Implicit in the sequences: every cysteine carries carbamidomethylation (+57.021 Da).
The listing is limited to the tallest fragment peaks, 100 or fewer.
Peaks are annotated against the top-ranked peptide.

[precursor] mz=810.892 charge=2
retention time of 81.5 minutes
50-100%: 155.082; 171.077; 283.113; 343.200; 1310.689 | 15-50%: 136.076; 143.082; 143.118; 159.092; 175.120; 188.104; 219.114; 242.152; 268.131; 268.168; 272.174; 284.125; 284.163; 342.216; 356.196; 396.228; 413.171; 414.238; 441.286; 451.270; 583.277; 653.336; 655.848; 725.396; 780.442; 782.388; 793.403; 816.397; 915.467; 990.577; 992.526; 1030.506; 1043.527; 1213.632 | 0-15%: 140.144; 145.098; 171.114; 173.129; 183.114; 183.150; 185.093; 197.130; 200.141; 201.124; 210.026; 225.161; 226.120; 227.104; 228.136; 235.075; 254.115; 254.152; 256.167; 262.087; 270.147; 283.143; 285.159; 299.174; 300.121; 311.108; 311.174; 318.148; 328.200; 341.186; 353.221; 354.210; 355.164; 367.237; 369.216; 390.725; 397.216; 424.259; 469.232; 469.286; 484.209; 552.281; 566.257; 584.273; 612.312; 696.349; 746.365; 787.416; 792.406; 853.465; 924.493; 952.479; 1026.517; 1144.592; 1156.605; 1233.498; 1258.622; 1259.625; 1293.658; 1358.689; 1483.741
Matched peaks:
m/z 136.076: imm Y
m/z 175.120: y1+
m/z 268.168: internal PGL
m/z 283.113: a2+
m/z 299.174: internal GLQ
m/z 311.108: b2+
m/z 318.148: internal YPG
m/z 396.228: internal PGLQ
m/z 552.281: y4+
m/z 653.336: y5+
m/z 655.848: y11++
m/z 816.397: y6+
m/z 915.467: y7+
m/z 1043.527: y8+
m/z 1156.605: y9+
m/z 1213.632: y10+
m/z 1293.658: y11-NH3+
m/z 1310.689: y11+
ID: M[+15.9949]YPGLQVYTFTER
Estimated probability: 99%
Could also be: none found
Intensity explained: 29%
Bond coverage: 9 of 12
Protein match: Alpha-N-acetyl-neuraminyl-2,3-beta-galactosyl-1,3-N-acetyl-galactosaminide alpha-2,6-sialyltransferase (ST6GALNAC4, Q9H4F1)
Protein positions: 175-187
Organism: Homo sapiens
Order not shown by the fragments: M1-Y2, F10-E12

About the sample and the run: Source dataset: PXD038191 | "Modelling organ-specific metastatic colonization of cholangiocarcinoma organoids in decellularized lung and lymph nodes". The material is from Homo sapiens. Decellularized scaffolds homogenized, reduced, alkylated, PNGase F and trypsin digested, C18 stage-tip desalted; nanoLC 90 min gradient, Orbitrap Fusion Lumos, HCD data-dependent acquisition, label-free. Recorded for this sample: material: decellularized lung tissue. Enzyme: trypsin. Data were collected with HCD fragmentation on Orbitrap Fusion Lumos.